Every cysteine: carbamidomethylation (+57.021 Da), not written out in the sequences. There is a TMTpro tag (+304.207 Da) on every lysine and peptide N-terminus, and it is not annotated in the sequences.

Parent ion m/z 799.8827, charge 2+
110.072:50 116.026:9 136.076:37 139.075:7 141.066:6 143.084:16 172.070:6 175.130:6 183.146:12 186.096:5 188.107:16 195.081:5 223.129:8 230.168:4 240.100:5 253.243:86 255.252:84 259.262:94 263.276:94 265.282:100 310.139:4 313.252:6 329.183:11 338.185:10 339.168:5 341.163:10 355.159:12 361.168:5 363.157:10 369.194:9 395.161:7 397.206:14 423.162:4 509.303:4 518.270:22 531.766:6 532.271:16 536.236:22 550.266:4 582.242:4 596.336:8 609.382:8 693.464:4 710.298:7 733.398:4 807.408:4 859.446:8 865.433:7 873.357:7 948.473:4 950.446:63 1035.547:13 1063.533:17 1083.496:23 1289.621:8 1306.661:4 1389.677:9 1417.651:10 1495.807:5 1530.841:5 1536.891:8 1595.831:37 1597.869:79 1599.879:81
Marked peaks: 310.139 [y2+], 536.236 [y4+], 509.303 [b2+], 596.336 [b3+], 733.398 [b4+], 950.446 [b6+], 1063.533 [b7+], 532.271 [b7++], 1289.621 [b9+], 110.072 [immonium H], 136.076 [immonium Y]
Putative peptide: FGSHCGIPEQY
Confidence: 45%
Other contenders: other (55%)
Precursor neutral mass: 1597.751 Da

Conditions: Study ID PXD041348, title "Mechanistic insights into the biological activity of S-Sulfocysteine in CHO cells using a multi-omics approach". Sample organism: Cricetulus griseus. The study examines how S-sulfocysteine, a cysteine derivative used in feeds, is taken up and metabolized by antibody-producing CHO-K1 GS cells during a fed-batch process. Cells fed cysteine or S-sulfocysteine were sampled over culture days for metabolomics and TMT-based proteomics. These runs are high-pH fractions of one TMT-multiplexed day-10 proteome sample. Sample details: run type: fraction series; strain: CHO-K1 GS; material: cells; extract: tryptic peptides, high pH reversed-phase fraction; fraction: fraction 2. Proteins were subjected to digestion with trypsin. Instrument = timsTOF Pro.